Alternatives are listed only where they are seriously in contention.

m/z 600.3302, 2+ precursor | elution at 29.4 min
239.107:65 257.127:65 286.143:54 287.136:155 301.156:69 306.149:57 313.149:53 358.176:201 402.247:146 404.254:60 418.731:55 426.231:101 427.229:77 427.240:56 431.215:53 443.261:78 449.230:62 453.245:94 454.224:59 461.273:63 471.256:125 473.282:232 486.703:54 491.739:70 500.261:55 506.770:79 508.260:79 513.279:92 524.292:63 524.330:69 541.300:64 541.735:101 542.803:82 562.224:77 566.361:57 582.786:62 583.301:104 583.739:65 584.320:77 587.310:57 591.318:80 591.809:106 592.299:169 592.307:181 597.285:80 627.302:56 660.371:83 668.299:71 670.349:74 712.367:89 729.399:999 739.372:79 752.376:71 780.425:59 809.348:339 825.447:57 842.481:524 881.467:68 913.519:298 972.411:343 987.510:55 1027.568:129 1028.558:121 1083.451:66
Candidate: TANALQQAGGIR
Confidence in the match: 99%
Other possibilities: nothing close
Mods: none; Mass error: +3.3 ppm; Matched intensity: 49%
Peak assignments:
m/z 257.127: QQ internal
m/z 287.136: b3
m/z 358.176: b4
m/z 402.247: y4
m/z 427.229: NALQ internal
m/z 443.261: a5
m/z 453.245: b5-H2O
m/z 454.224: b5-NH3
m/z 471.256: b5
m/z 473.282: y5
m/z 541.300: y11-NH3^2
m/z 584.320: y6-NH3
m/z 591.318: precursor-H2O^2
m/z 591.809: precursor-NH3^2
m/z 712.367: y7-NH3
m/z 729.399: y7
m/z 825.447: y8-NH3
m/z 842.481: y8
m/z 913.519: y9
m/z 1027.568: y10

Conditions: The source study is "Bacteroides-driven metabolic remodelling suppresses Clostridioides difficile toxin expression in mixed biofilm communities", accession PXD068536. Sample organism: Phocaeicola dorei CL02T00C15. The study asks how Bacteroides species change Clostridioides difficile toxin expression in mixed biofilms. Proteomics compares Phocaeicola (Bacteroides) dorei biofilms grown alone with biofilms co-cultured with C. difficile, three biological replicates each. Experimental condition: strain: CL02T00C15; medium: SAB+ broth. The peptides come from proteins digested with trypsin. Acquisition was done on timsTOF Pro.